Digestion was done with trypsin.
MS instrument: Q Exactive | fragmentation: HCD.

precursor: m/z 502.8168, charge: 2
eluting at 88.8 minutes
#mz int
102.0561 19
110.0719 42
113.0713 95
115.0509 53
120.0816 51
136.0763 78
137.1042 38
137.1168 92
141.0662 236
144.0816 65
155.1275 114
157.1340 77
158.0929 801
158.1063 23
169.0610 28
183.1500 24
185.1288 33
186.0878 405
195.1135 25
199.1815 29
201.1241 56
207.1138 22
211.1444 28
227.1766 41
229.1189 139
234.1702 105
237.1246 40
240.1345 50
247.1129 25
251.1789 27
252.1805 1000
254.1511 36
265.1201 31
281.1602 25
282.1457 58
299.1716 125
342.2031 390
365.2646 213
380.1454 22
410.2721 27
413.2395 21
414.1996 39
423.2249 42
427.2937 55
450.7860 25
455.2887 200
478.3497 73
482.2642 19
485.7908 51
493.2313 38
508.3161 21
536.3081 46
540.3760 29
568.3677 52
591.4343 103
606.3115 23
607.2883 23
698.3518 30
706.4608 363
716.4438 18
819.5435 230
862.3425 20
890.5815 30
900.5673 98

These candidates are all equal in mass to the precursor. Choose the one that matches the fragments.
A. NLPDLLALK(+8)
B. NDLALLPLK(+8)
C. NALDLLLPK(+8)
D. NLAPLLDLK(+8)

Answer: C
A count of matched b and y ions gives 2 for A, 6 for B, 12 for C and 4 for D.

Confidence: 99%
Fragment annotation:
y1-H2O	137.1168
y1	155.1275
int AL-CO	157.1340
a2	158.0929
b2-NH3	169.0610
int LP-CO	183.1500
int AL	185.1288
b2	186.0878
int LL-CO	199.1815
int LD-CO	201.1241
int LP	211.1444
int LL	227.1766
int LD	229.1189
y2-H2O	234.1702
y2	252.1805
b3-H2O	281.1602
b3-NH3	282.1457
b3	299.1716
int LDL	342.2031
y3	365.2646
y7^2	410.2721
int ALDL	413.2395
b4	414.1996
int LDLL	455.2887
y4	478.3497
y5	591.4343
y6	706.4608
y7	819.5435
y8	890.5815